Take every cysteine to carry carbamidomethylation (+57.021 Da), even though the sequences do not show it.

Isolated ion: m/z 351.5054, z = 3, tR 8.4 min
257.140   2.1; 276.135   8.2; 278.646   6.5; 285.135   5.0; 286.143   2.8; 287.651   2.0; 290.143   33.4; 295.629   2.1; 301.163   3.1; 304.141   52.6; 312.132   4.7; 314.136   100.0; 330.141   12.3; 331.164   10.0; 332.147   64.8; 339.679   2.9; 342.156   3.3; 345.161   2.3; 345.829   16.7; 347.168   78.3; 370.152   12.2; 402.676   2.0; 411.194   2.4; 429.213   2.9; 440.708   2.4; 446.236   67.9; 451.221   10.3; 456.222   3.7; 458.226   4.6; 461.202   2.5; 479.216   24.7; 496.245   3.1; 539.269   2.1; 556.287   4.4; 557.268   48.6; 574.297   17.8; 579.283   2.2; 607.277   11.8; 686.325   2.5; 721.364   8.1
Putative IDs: {"HGHFQVN(deam)GR": "likely"}
Observed mass: 1051.494 Da
Fragment ions:
257.140: internal-HF-CO
276.135: internal-FQ
285.135: internal-HF
287.651: y5 2+
295.629: b5-NH3 2+
304.141: b5 2+
314.136: b3-H2O
330.141: y3-NH3
332.147: b3
342.156: internal-GHF
345.161: b6-NH3 2+
345.829: precursor-NH3 3+
347.168: y3
402.676: b7-NH3 2+
411.194: b7 2+
429.213: y4-NH3
446.236: y4
451.221: a4
458.226: y8 2+
461.202: b4-H2O
479.216: b4
557.268: y5-NH3
574.297: y5
579.283: a5
607.277: b5
721.364: y6

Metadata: The sample was taken from Myxococcus xanthus DK 1622. Protease: trypsin. The measurements used Orbitrap Exploris 480 as the mass spectrometer and HCD for fragmentation.